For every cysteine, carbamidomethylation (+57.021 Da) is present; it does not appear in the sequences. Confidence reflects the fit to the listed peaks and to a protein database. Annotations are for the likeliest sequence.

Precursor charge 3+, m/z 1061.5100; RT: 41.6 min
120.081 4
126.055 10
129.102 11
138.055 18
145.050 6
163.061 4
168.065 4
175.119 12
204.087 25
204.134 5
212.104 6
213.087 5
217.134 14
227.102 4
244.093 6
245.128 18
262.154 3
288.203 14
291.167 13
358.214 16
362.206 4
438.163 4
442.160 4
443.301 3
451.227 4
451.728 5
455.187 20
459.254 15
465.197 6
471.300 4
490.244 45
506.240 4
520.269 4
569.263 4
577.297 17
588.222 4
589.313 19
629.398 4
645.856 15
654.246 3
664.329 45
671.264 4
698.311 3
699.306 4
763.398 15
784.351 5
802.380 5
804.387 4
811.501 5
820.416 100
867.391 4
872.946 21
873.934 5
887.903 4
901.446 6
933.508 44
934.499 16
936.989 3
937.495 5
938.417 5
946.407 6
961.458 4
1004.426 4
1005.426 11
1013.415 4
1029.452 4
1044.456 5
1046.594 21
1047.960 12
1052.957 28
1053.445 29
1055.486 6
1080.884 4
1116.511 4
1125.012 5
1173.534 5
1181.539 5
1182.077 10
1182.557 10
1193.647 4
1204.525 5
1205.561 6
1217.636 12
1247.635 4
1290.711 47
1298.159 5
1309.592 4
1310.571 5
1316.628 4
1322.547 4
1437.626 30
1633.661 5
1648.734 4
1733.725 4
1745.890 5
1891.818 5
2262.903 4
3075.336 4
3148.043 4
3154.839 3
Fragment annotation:
y2 +GK 204.13
y3 +S 291.17
y4 +A 362.21
y6 +GT 520.27
y7 +G 577.30
y8 +S 664.33
y9 +V 763.40
y10 +G 820.42
y11 +I 933.51
y12 +L 1046.59
y13 +F 1193.65
y14 +P 1290.71
y14^2+ 645.86
y19^2+ 872.95
y20^2+ +Q 936.99
b3 +AGD 244.09
b6 +SEQ 588.22
b10 1044.46
b11 +H 1181.54
b12 +Q 1309.59
b13 +Q 1437.63
b15 +PN 1648.73
b18 +GGE 1891.82
b18^2+ 946.41
b21^2+ +PFL 1125.01
y1-18 129.10
y24-17^2+ 1182.08
b5-18 442.16
b7-18 671.26
b8-18 784.35
b21-17^2+ 1116.51
prec-17^3+ 1055.49
internal PN 212.10
internal PF-28 217.13
internal EP 227.10
internal PF 245.13
internal PFL 358.21
internal PNGGE 455.19
internal PFLI 471.30
immonium F 120.08
y20^2+ isotope 937.50
Proposed sequence: AGDSEQTLQNHQQPNGGEPFLIGVSGGTASGK at M+1, probability 90%
Elemental formula: C133H209N41O50
Share of listed intensity explained: 55%
Bond coverage: 19 of 31
Protein match: Uridine-cytidine kinase 2 (UCK2, Q9BZX2)

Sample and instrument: Species: Homo sapiens. Digestion of the proteins employed trypsin. Fragmentation method: HCD.